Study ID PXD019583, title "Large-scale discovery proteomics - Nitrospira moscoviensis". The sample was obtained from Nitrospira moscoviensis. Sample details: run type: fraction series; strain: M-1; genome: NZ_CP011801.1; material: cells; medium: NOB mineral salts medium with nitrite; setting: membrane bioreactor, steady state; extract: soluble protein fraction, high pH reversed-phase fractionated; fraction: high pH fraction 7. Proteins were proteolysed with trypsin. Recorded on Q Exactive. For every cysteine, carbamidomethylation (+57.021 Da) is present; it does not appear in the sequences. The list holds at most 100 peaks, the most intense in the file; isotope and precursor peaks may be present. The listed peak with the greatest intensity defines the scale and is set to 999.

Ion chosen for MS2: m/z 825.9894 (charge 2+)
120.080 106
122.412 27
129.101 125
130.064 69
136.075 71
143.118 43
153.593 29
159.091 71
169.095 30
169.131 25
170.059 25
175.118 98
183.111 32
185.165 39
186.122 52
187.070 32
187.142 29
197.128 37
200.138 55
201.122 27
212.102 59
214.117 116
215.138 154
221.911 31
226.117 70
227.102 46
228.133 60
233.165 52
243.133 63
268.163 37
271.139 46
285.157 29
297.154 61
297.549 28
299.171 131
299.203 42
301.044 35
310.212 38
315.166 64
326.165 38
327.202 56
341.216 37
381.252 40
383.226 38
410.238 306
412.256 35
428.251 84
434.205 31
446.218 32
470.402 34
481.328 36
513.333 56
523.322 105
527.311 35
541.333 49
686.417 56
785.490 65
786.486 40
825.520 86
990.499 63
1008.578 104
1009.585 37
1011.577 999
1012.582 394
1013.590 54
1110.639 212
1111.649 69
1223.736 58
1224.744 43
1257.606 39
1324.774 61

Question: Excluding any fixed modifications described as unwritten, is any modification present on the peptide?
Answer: None to report.

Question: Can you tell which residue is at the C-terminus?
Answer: It is arginine (R).

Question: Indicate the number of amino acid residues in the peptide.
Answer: The peptide has 16 residues.

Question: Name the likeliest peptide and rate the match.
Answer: {"GGVITLVPEVPLTSLR": "99%"}

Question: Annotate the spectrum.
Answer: 175.118 y1 | 686.417 y6 | 785.490 y7 | 1011.577 y9 | 1110.639 y10 | 1223.736 y11 | 1324.774 y12 | 214.117 b3 | 327.202 b4 | 428.251 b5 | 541.333 b6 | 410.238 b5-18 | 523.322 b6-18 | 186.122 a3 | 169.131 internal-VP-28 | 183.111 internal-SL-18 | 187.142 internal-IT-28 | 197.128 internal-VP | 201.122 internal-SL | 215.138 internal-IT | 227.102 internal-PE | 310.212 internal-LVP | 1012.582 y9+i | 1013.590 y9+2i | 1111.649 y10+i | 1224.744 y11+i

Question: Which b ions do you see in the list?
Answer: b3, b4, b5 and b6.

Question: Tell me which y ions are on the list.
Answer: y1, y6, y7, y9, y10, y11 and y12.